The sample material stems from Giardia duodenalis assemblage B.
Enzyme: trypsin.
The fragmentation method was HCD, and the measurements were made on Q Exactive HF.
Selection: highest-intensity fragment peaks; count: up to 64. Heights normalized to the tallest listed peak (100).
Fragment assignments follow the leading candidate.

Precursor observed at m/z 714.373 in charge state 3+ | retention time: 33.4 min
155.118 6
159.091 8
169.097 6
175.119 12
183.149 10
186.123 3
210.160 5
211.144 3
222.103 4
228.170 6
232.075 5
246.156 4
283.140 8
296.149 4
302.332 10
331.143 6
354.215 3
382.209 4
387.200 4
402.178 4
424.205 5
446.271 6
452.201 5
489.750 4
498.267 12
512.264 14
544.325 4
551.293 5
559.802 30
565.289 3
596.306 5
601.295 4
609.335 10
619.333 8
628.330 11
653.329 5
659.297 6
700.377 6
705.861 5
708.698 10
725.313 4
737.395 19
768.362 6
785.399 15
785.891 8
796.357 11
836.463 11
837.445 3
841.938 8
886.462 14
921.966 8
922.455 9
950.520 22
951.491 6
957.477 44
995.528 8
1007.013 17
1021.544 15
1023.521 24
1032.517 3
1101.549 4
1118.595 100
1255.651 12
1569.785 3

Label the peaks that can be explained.
175.119  y1 +R
246.156  y2 +A
446.271  y4 +TV
609.335  y5 +Y
737.395  y6 +Q
836.463  y7 +V
1021.544  y9 +AN
1118.595  y10 +P
559.802  y10 2+
1255.651  y11 +H
628.330  y11 2+
1569.785  y14 +GAW
785.399  y14 2+
841.938  y15 2+ +I
921.966  y16 2+ +C[+57.0215]
957.477  y17 2+ +A
1007.013  y18 2+ +V
228.170  b2 +KV
700.377  b7
886.462  b8 +W
1023.521  b9 +H
512.264  b9 2+
596.306  b11 2+ +PA
653.329  b12 2+ +N
551.293  y10-NH3 2+
619.333  y11-H2O 2+
210.160  b2-H2O
211.144  b2-NH3
995.528  a9
708.698  precursor-NH3 3+
169.097  internal PA
232.075  internal AC[+57.0215]
283.140  internal PAN
331.143  internal VAC[+57.0215]
382.209  internal PANV
402.178  internal AC[+57.0215]IG
452.201  internal GAWH
159.091  imm. W

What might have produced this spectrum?
KVAC[+57.0215]IGAWHPANVQYTVAR
Certainty: near certain